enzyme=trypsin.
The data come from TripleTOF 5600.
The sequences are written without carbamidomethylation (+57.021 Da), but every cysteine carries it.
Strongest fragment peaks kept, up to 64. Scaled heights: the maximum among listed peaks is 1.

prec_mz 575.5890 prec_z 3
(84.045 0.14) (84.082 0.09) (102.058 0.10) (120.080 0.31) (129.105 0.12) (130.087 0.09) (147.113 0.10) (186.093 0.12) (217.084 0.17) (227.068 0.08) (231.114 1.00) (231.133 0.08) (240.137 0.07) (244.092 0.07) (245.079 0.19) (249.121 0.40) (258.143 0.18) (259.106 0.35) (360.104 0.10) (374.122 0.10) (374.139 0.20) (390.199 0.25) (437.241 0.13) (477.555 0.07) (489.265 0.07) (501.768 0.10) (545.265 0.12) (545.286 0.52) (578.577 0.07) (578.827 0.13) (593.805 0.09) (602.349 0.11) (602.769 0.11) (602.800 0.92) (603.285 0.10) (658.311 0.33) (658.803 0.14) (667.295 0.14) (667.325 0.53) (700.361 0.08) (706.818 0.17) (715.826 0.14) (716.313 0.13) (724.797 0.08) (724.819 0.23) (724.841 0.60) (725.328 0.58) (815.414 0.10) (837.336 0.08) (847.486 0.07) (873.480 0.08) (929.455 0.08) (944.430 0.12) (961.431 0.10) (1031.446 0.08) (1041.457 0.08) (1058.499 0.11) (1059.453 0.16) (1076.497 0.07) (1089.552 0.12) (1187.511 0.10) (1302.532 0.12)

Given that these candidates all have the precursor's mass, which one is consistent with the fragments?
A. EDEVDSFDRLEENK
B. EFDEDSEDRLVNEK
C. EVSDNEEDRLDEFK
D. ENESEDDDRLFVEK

Answer: B (EFDEDSEDRLVNEK).

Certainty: 99%
Interpreted peaks:
  84.045 immonium E-H2O
  84.082 immonium K-NH3
  120.080 immonium F
  130.087 y1-NH3
  147.113 y1
  244.092 internal-NE
  249.121 a2
  258.143 y2-H2O
  259.106 b2-H2O
  360.104 internal-DED
  374.139 b3-H2O
  390.199 y3
  437.241 y7²⁺
  489.265 y4
  501.768 y8²⁺
  545.286 y9²⁺
  602.349 y5
  602.800 y10²⁺
  658.311 y11-H2O²⁺
  658.803 y11-NH3²⁺
  667.325 y11²⁺
  715.826 y12-H2O²⁺
  716.313 b12-H2O²⁺
  724.819 y12²⁺
  873.480 y7
  1089.552 y9